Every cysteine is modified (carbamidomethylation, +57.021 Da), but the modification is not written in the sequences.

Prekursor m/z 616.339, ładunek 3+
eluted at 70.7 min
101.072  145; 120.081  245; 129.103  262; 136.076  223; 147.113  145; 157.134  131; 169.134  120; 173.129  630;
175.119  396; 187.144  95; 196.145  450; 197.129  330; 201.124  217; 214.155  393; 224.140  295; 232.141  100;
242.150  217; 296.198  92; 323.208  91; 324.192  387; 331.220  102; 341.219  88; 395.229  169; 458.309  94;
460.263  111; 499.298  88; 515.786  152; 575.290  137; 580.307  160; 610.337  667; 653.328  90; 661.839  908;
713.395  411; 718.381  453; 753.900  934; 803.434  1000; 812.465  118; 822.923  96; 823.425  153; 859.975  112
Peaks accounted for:
175.12  y1
331.22  y2
460.26  y3
575.29  y4
515.79  y8 2+
580.31  y9 2+
661.84  y10 2+
718.38  y11 2+
753.90  y12 2+
803.43  y13 2+
859.98  y14 2+
242.15  b2
341.22  b3
653.33  y10-NH3 2+
224.14  b2-H2O
323.21  b3-H2O
324.19  b3-NH3
395.23  b4-NH3
101.07  a1
214.16  a2
610.34  p-H2O 3+
136.08  immonium Y
Candidate peptides:
1) QLVAIYEVLKDDERR - 99%
Mods: none
Chemical formula: C81H135N23O26
Monoisotopic mass: 1845.9949 Da
Intensity explained: 66%
Taxon: Homo sapiens
Order not fixed by the main ion series: V8-D11

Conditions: The material is from Homo sapiens. Conditions of this sample: material: kidney tissue; method: LC-MS/MS, Q Exactive HF. Protein digestion was performed with trypsin. Ions fragmented via HCD.